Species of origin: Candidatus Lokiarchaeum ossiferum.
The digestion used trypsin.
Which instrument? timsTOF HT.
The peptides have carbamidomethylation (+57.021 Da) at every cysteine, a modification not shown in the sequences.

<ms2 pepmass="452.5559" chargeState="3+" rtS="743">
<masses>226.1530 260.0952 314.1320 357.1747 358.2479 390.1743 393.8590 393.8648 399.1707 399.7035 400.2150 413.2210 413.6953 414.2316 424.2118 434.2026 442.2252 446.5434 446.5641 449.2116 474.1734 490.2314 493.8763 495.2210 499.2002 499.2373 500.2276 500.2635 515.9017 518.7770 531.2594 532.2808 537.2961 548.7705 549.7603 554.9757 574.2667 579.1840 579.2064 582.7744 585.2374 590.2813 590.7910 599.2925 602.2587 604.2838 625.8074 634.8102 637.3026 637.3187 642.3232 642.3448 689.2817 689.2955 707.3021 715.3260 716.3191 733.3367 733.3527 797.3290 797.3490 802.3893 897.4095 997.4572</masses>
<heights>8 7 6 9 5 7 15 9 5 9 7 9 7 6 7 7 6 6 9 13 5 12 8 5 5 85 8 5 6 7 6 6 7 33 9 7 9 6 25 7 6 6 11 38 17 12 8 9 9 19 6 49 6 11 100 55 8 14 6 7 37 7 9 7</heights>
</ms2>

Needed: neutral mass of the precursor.
Result 1354.646 Da; calc: (m/z − 1.00728) × 3.

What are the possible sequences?
SATVTVCHSHTR (prob. 99%)

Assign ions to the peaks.
y6-H2O++	390.1743
y6++	399.1707
y3	413.2210
b5-H2O	442.2252
p-H2O+++	446.5434
y8-H2O++	490.2314
y8++	499.2373
y4	500.2635
y9++	548.7705
y10-H2O++	590.2813
y10-NH3++	590.7910
y10++	599.2925
y11-H2O++	625.8074
y11++	634.8102
y5	637.3187
y6	797.3490
y8	997.4572

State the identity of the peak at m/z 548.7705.
m/z 548.7705 is identified as y9++, representing the last 9 residues (VTVCHSHTR), charge 2+.

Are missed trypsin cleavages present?
None were missed.

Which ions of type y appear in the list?
y3, y4, y5, y6, y8, y9, y10 and y11.